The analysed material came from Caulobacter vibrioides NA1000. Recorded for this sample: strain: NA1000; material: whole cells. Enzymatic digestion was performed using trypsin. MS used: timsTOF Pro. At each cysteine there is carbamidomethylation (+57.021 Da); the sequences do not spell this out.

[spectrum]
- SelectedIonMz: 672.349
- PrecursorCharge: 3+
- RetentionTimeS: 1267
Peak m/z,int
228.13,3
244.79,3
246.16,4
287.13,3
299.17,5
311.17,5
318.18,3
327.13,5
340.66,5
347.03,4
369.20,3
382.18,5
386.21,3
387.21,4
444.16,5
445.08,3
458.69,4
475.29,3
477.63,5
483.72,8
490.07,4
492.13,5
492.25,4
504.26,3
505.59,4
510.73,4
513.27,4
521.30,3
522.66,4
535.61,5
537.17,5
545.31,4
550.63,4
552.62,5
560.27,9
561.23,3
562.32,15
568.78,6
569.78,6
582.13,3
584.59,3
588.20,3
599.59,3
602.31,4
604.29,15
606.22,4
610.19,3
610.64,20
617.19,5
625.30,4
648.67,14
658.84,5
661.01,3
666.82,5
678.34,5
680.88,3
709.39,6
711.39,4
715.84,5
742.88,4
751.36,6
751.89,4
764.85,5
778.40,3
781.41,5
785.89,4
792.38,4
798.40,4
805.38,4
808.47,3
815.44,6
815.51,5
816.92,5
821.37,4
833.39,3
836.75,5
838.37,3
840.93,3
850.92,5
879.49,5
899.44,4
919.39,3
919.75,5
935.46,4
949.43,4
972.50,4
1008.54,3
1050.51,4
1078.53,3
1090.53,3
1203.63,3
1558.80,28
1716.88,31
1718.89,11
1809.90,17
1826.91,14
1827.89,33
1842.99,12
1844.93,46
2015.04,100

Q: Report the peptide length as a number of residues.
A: It has 21 residues.

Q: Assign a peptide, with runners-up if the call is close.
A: AVQSAGGKNHGEAVFSTGVAK, probability 99%

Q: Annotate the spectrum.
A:
mz,ion
475.29,y5
562.32,y6 +S
709.39,y7 +F
808.47,y8 +V
879.49,y9 +A
1008.54,y10 +E
658.84,y13(2+) +NHG
1558.80,y16 +GGK
1716.88,y18 +SA
1844.93,y19 +Q
972.50,y20(2+) +V
648.67,y20(3+)
299.17,b3 +AVQ
386.21,b4 +S
504.26,b11(2+)
568.78,b12(2+) +E
604.29,b13(2+) +A
899.44,b19(2+)
742.88,y15-17(2+)
1826.91,y19-18
1827.89,y19-17
560.27,b12-17(2+)
2015.04,precursor
228.13,internal-GVA
318.18,internal-AVF